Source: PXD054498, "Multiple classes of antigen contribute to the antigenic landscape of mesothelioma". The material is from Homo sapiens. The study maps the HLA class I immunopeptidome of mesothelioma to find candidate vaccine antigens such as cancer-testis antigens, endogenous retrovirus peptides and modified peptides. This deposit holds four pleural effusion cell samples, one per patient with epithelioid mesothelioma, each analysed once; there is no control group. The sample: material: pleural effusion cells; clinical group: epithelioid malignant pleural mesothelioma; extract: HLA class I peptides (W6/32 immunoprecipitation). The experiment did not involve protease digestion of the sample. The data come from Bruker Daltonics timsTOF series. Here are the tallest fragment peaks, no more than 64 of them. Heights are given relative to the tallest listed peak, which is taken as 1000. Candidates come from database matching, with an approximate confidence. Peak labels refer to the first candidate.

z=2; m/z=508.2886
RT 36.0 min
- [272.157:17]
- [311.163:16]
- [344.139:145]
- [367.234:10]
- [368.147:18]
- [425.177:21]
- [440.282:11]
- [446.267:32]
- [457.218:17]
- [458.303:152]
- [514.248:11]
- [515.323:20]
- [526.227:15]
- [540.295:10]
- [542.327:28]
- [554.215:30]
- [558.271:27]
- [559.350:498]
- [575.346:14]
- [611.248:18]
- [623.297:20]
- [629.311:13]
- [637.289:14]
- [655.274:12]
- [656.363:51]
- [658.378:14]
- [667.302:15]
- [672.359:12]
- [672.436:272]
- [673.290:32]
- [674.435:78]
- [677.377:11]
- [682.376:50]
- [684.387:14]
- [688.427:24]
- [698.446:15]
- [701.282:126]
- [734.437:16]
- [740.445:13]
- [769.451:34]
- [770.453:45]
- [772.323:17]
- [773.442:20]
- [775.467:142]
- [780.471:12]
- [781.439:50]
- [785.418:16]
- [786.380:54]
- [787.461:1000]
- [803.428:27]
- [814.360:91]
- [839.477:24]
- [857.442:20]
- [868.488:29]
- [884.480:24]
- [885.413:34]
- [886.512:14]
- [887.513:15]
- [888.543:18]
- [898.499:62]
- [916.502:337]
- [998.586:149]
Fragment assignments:
- 458.303: y4
- 559.350: y5
- 672.436: y6
- 787.461: y7
- 916.502: y8
- 344.139: b3
- 457.218: b4
- 558.271: b5
- 884.480: b8
- 542.327: y5-NH3
- 769.451: y7-H2O
- 898.499: y8-H2O
- 272.157: internal ITG
Proposed peptides:
1. VEDITGLRL 99%
Chemical formula: C44H78N12O15 | Calculated monoisotopic mass: 1014.5710 Da | Matched intensity: 63% | Source protein: Desmoplakin (DSP, P15924) | Residues: 2794-2802 | Protein's organism: Homo sapiens | Measured neutral mass: 1014.563 Da
Further peaks fit a co-eluting peptide: QLSLRTVSL, charge 2, m/z 508.80; its peaks: y5 575.346, y6 688.427, y7 775.467, y8 888.543